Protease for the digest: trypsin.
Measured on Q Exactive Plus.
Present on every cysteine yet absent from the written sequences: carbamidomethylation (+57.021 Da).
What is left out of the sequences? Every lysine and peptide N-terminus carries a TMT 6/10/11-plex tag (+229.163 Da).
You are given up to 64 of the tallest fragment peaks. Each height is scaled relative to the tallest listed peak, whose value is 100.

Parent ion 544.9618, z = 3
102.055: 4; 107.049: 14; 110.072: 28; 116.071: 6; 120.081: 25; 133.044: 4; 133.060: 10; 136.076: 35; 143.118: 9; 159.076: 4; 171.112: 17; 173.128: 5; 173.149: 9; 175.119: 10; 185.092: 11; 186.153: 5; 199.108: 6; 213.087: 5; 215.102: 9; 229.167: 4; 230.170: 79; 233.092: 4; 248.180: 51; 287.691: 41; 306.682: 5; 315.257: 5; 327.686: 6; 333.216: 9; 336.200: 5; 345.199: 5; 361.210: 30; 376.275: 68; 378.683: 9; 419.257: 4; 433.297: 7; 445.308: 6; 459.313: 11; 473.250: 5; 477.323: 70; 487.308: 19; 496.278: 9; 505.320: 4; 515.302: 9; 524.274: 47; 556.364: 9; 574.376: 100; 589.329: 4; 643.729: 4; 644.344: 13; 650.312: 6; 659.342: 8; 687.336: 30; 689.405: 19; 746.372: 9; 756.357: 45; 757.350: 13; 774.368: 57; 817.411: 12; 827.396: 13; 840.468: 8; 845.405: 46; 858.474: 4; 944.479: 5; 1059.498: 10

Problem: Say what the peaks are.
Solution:
376.275	y1
477.323	y2
574.376	y3
287.691	y3²⁺
689.405	y4
361.210	b1
524.274	b2
687.336	b3
774.368	b4
845.405	b5
944.479	b6
1059.498	b7
459.313	y2-H2O
556.364	y3-H2O
336.200	y4-H2O²⁺
756.357	b4-H2O
827.396	b5-H2O
333.216	a1
496.278	a2
659.342	a3
746.372	a4
817.411	a5
143.118	int. AV-CO
159.076	int. SA
171.112	int. AV
185.092	int. DP-CO
199.108	int. PT
213.087	int. DP
215.102	int. VD
136.076	imm(Y)
230.170	tag ion

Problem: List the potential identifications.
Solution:
- MYYSAVDPTK [99%]